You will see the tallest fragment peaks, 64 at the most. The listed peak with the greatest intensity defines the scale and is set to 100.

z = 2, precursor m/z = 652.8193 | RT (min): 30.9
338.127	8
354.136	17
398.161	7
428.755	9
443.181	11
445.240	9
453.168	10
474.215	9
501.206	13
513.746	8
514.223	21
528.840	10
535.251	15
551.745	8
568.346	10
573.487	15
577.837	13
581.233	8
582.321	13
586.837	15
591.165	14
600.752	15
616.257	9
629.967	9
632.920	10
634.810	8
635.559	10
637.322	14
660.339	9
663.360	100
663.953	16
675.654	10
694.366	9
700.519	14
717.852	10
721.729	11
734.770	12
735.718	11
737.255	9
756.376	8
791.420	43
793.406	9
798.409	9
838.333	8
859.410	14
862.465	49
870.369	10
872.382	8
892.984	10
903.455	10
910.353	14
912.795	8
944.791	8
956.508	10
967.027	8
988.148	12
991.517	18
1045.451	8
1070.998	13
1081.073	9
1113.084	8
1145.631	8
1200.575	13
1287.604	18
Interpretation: AENQAQPMLRF
Conf.: high, 90%
Molecular formula: C56H89N17O17S | Calculated mass: 1303.6343 Da | Precursor error: -7.9 ppm | Bond coverage: 4 of 10
Ion assignments: 663.360 y5, 862.465 y7, 791.420 y6, 514.223 b5, 443.181 b4, 870.369 b8

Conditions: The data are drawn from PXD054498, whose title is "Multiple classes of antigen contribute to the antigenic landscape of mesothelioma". Species sampled: Homo sapiens. The study maps the HLA class I immunopeptidome of mesothelioma to find candidate vaccine antigens such as cancer-testis antigens, endogenous retrovirus peptides and modified peptides. This deposit holds four pleural effusion cell samples, one per patient with epithelioid mesothelioma, each analysed once; there is no control group. Experimental condition: material: pleural effusion cells; clinical group: epithelioid malignant pleural mesothelioma; extract: HLA class I peptides (W6/32 immunoprecipitation). Protease: none. Data acquired on Bruker Daltonics timsTOF series.